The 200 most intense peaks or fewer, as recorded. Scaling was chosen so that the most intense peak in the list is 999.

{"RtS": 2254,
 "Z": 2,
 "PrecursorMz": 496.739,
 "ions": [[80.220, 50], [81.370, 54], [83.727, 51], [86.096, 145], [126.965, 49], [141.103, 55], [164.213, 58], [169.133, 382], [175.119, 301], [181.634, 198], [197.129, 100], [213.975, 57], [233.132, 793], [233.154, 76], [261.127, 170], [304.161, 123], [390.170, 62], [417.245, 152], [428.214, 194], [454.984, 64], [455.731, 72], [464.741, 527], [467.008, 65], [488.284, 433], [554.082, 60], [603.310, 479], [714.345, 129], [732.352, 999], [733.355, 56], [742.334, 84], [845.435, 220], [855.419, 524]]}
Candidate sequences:
- M[+15.9949]LEDALER - 0.99
Elemental formula: C40H69N11O16S
Calculated monoisotopic mass: 991.4644 Da
Bonds covered: 7 of 7
Cleavage: one end was not made by the enzyme
Order not fixed by the main ion series: none
Peak annotations: 175.119 y1, 304.161 y2, 417.245 y3, 488.284 y4, 603.310 y5, 732.352 y6, 845.435 y7, 261.127 b2, 390.170 b3, 714.345 y6-H2O, 197.129 b2-CH4SO, 233.132 a2, 464.741 p-CH4SO²⁺, 86.096 imm L/I, 733.355 y6 13C

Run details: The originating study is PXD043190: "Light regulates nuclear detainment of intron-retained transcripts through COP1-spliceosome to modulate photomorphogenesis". The sample material stems from Arabidopsis thaliana. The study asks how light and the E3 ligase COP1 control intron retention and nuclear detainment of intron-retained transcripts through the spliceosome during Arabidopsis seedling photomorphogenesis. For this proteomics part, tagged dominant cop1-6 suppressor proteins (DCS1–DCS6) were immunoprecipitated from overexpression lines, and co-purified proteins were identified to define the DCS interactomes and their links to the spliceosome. The sample: genotype: DCS1 overexpression (YFP tag); treatment: immunoprecipitation bait DCS1 (YFP tag). enzyme=trypsin. Fragmentation was carried out by HCD, with Orbitrap Fusion as the instrument.